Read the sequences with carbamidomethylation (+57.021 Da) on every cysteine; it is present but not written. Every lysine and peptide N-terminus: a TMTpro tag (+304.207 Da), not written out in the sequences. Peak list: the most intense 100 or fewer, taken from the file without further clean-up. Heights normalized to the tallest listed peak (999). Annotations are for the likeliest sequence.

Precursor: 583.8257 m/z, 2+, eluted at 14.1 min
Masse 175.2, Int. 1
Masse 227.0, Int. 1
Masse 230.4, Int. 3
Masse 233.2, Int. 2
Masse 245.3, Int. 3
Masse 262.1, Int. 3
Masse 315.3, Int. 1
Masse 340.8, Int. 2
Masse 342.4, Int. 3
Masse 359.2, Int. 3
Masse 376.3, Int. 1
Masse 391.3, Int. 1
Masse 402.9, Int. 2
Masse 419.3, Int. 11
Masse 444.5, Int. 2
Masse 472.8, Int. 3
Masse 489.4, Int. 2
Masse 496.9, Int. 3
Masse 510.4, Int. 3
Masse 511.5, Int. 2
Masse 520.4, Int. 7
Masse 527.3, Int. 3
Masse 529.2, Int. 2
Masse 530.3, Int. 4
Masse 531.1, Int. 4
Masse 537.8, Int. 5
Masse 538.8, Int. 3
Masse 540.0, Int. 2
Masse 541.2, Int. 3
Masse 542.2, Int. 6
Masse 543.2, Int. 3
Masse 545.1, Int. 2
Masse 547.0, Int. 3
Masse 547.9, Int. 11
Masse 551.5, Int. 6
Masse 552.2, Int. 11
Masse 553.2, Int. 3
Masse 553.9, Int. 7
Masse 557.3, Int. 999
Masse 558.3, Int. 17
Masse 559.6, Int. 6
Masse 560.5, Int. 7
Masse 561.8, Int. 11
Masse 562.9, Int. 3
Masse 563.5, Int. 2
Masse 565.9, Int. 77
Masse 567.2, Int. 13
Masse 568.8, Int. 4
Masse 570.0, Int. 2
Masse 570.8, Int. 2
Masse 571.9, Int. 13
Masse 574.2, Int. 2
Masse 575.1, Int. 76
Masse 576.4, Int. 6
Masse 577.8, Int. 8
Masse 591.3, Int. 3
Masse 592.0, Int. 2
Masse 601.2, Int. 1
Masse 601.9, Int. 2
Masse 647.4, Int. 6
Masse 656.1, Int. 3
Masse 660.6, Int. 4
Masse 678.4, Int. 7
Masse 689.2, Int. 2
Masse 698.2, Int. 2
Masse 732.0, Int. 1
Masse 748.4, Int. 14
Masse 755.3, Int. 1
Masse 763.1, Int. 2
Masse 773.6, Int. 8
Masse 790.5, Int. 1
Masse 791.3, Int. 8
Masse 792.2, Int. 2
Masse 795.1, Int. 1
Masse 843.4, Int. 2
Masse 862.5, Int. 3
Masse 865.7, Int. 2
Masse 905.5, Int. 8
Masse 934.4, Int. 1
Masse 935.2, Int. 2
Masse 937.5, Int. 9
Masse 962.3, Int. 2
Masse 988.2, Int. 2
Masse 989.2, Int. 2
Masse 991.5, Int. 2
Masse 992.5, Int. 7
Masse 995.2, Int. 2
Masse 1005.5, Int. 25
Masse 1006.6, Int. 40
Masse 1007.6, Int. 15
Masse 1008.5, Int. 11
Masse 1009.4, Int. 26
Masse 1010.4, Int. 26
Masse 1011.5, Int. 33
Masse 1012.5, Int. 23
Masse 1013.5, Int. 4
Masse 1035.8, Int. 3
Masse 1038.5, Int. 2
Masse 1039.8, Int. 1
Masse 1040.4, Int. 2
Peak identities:
ion	m/z
precursor-H2O++	575.1
Proposed peptides: {"NTASLNSR": "60%", "other": "40%"}
Observed mass: 1165.637 Da

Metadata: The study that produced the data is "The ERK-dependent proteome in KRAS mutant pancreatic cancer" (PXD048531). The sample analysed here came from Homo sapiens. The sample: material: cultured cells; health: pancreatic ductal adenocarcinoma (KRAS mutant); extract: total peptides (global proteome); multiplexed conditions: SCH772984 1 uM vs vehicle (DMSO), 1 h and 24 h; fraction: 15. Digestion was done with trypsin. Precursors were fragmented using CID; instrument: Orbitrap Fusion Lumos. MS2 resolution: low (0.5 m/z tolerance).